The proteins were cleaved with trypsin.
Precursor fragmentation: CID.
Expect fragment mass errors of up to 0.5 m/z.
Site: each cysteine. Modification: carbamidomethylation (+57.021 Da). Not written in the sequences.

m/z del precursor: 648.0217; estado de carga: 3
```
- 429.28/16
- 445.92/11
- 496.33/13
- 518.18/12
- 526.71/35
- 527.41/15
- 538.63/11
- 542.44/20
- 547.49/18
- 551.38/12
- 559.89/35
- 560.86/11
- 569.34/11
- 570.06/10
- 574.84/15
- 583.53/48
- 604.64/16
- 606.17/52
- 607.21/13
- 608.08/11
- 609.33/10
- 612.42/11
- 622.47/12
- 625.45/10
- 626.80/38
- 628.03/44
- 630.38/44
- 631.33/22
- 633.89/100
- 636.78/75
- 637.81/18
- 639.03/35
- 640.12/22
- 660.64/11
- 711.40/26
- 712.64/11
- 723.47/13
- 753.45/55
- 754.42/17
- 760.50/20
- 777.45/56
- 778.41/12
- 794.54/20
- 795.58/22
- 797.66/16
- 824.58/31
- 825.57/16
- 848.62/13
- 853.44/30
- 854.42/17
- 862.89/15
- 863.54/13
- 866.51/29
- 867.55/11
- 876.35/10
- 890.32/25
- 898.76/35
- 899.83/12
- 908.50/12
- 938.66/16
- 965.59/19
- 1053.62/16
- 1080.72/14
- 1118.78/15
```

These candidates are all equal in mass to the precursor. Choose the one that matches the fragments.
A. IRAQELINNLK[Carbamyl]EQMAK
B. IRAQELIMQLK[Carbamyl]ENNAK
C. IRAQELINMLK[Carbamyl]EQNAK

A
Compare the matched b and y ions: 14 for A, 9 for B and 8 for C.

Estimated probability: 0.90
What each peak is: b9++ = 526.71; y9++ = 559.89; b10++ = 583.53; y5 = 606.17; y5 isotope = 607.21; b6 = 711.40; y6 = 777.45; y6 isotope = 778.41; b13++ = 797.66; b7 = 824.58; b7 isotope = 825.57; b14++ = 862.89; y7 = 890.32; b15++ = 898.76; b8 = 938.66